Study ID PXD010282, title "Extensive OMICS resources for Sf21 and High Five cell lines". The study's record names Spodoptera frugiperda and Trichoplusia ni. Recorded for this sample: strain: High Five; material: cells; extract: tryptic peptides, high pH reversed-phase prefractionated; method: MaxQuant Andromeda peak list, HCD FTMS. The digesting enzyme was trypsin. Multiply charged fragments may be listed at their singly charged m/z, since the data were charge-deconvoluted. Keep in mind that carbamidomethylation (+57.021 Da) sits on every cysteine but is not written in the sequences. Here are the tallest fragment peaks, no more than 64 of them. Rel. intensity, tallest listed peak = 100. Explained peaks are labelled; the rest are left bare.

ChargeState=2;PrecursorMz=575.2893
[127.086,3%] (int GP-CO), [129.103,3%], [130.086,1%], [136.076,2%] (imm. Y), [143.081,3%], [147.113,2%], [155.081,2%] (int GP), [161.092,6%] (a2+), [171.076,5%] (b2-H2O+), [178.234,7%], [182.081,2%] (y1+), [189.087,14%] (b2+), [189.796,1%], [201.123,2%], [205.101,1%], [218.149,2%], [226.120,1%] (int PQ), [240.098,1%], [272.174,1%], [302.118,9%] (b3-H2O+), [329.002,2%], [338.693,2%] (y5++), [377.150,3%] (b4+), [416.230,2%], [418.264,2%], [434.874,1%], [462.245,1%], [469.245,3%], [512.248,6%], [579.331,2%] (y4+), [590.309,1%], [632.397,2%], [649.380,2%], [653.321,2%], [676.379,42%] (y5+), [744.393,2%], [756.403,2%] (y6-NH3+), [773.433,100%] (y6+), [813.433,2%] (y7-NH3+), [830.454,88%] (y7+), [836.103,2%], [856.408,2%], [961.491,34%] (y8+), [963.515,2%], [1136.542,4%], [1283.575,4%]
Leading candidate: STMGPPQRLY, probability 0.99
PTMs: none | Formula: C50H80N14O15S | Calculated mass: 1148.5648 Da | Precursor mass error: -0.7 ppm | Explained intensity: 83% | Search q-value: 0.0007 | Neutral mass: 1148.564 Da